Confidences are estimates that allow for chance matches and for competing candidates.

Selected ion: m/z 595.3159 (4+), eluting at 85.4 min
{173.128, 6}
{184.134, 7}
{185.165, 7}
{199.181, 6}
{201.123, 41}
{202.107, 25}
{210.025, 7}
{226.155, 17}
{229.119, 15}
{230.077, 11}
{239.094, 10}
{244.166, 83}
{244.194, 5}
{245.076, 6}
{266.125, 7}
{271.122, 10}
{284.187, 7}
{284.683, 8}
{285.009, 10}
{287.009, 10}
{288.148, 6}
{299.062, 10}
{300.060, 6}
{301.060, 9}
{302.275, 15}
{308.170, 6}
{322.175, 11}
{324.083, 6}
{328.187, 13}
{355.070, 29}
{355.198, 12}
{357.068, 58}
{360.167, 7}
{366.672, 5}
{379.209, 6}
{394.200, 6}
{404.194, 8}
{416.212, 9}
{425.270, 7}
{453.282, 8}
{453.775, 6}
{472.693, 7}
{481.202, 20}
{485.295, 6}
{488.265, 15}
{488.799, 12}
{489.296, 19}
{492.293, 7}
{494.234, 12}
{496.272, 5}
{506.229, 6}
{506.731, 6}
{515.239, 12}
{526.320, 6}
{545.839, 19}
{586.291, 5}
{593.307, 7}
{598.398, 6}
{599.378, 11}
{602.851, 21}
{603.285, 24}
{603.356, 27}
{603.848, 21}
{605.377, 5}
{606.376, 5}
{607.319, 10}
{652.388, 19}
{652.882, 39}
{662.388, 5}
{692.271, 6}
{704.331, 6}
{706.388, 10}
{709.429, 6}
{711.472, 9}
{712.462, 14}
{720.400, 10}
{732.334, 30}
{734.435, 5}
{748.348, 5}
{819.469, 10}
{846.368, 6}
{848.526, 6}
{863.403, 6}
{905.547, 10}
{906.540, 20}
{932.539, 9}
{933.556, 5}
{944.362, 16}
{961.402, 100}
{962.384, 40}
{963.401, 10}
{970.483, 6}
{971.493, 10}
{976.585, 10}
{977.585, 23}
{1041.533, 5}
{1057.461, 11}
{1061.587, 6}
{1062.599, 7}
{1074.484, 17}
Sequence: MRSLDENDLVDIAGHILLQ[+0.9840]PK (highly likely)
Elemental formula: C103H172N28O34S
Theoretical neutral mass: 2377.2311 Da
Share of listed intensity explained: 51%
Bond coverage: 15 of 20
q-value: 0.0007
Source protein: Photosystem II extrinsic protein V (psbV, D1J771)
Residues: 128-148
Precursor neutral mass: 2377.234 Da
Stretches of unproven order: M1-R2, S3-L4, L17-Q19, P20-K21
Explained peaks: 244.166 = y2, 599.378 = y5, 712.462 = y6, 425.270 = y7 2+, 906.540 = y8, 453.775 = y8 2+, 977.585 = y9, 489.296 = y9 2+, 545.839 = y10 2+, 603.356 = y11 2+, 652.882 = y12 2+, 709.429 = y13 2+, 288.148 = b2, 488.265 = b4, 603.285 = b5, 732.334 = b6, 366.672 = b6 2+, 846.368 = b7, 961.402 = b8, 481.202 = b8 2+, 1074.484 = b9, 226.155 = y2-H2O, 355.198 = y3-H2O, 271.122 = b2-NH3, 944.362 = b8-NH3, 472.693 = b8-NH3 2+, 1057.461 = b9-NH3, 173.128 = SL-CO internal, 201.123 = SL internal, 229.119 = LD internal, 230.077 = ND internal, 245.076 = DE internal, 266.125 = AGH internal, 308.170 = GHI internal, 328.187 = DLV internal, 379.209 = IAGH internal

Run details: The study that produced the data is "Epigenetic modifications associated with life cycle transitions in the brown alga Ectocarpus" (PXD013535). The sample under study is from Ectocarpus siliculosus. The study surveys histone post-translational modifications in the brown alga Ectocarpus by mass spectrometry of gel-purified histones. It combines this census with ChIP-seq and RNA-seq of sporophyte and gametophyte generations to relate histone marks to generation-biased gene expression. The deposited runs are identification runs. Histones acid-extracted from isolated nuclei, TCA-precipitated, separated on 14% SDS-PAGE; bands excised and digested with trypsin/LysC (or chymotrypsin, ArgC, elastase); nanoLC-MS/MS on Q Exactive HF-X or TripleTOF 6600, Mascot search. Sample details: strain: Ec32; material: histones from isolated nuclei; extract: acid-extracted histones, SDS-PAGE gel band, protease digest. Enzyme: trypsin. Acquisition details: instrument Q Exactive HF-X, fragmentation HCD.